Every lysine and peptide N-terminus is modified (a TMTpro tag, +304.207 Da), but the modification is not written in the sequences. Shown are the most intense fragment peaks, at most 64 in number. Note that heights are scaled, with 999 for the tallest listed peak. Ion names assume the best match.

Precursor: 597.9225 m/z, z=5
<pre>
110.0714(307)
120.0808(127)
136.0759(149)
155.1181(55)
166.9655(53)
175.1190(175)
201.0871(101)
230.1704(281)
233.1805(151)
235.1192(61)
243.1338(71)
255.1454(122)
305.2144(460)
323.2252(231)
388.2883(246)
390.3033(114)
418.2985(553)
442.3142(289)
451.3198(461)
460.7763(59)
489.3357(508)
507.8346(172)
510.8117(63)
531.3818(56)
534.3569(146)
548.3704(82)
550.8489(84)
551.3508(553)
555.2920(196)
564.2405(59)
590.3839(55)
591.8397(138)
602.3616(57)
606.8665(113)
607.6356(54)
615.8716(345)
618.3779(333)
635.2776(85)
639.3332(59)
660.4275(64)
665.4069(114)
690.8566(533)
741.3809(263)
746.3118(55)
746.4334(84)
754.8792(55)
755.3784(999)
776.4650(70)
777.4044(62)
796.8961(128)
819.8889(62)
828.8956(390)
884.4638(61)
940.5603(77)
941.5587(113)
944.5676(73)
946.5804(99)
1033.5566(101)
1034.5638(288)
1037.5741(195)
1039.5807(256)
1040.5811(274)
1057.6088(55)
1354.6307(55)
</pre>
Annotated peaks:
451.3198,y1
442.3142,y2++
507.8346,y3++
551.3508,y4++
615.8716,y5++
665.4069,y6++
418.2985,b1
489.3357,b2
618.3779,b3
746.4334,b4
690.8566,b9++
755.3784,b10++
828.8956,b11++
606.8665,y5-H2O++
819.8889,b11-H2O++
390.3033,a1
590.3839,a3
201.0871,int(AE)
564.2405,int(ERYD)
136.0759,immonium Y
305.2144,whole tag
Rank 1: LAEQAERYDEM(ox)VESMKK [secure]
Bond coverage: 12 of 16
Neutral mass: 2984.576 Da

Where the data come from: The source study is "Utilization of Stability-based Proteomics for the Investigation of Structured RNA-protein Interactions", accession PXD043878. Species: Homo sapiens. Recorded for this sample: strain: LNCaP; material: nuclear lysate. For digestion, trypsin was used. Measured on Orbitrap Exploris 480 (HCD).